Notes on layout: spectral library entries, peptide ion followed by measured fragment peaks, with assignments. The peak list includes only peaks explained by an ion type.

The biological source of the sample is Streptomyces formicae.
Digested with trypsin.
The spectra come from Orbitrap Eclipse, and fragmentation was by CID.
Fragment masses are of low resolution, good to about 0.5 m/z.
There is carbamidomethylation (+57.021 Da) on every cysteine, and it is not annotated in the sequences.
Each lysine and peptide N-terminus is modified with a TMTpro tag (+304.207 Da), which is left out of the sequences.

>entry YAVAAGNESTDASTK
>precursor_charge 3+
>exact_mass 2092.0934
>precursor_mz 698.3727
m/e	norm. int. [%]	Ion
451.30	26	y1
507.24	4	y7++
540.82	12	b8++
552.37	24	y2
625.76	10	b10-H2O++
638.41	13	b3
639.42	24	y3
640.46	5	y3 M+1
681.39	100	a4
709.46	9	b4
727.81	23	b12++
771.37	14	b13++
780.42	5	b5
812.91	18	b14-H2O++
813.51	11	y14++
1080.59	4	b8
END
Certainty: very strong, 99%

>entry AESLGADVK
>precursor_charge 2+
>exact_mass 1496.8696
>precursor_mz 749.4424
m/e	norm. int. [%]	Ion
376.31	10	b1
451.41	38	y1
505.36	18	b2
550.41	78	y2
592.38	14	b3
665.42	15	y3
677.41	4	a4
687.43	8	b4-H2O
705.42	36	b4
706.43	10	b4 M+1
718.37	6	y4-H2O
719.42	8	y4-NH3
734.48	4	a5
740.49	62	p-H2O++
762.48	10	b5
793.52	32	y5
833.55	19	b6
906.56	13	y6
948.53	100	b7
949.47	13	b7 M+1
993.57	26	y7
1047.58	39	b8
1048.66	4	b8 M+1
1122.64	21	y8
END
Certainty: very strong, 99%

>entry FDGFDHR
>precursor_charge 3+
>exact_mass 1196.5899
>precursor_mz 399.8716
m/e	norm. int. [%]	Ion
120.14	15	imm(F)
156.52	14	y2++
175.09	8	y1
214.12	9	y3++
287.64	15	y4++
307.17	9	y5-H2O++
312.25	47	y2
316.18	100	y5++
373.66	9	y6++
394.21	86	p-H2O+++
427.21	45	y3
428.18	16	y3 M+1
452.29	25	b1
453.26	6	b1 M+1
512.28	6	b6++
567.31	64	b2
568.26	24	b2 M+1
574.29	7	y4
624.37	52	b3
625.36	25	b3 M+1
631.31	8	y5
632.26	4	y5 M+1
771.39	4	b4
886.46	6	b5
887.45	3	b5 M+1
END
Certainty: very strong, 99%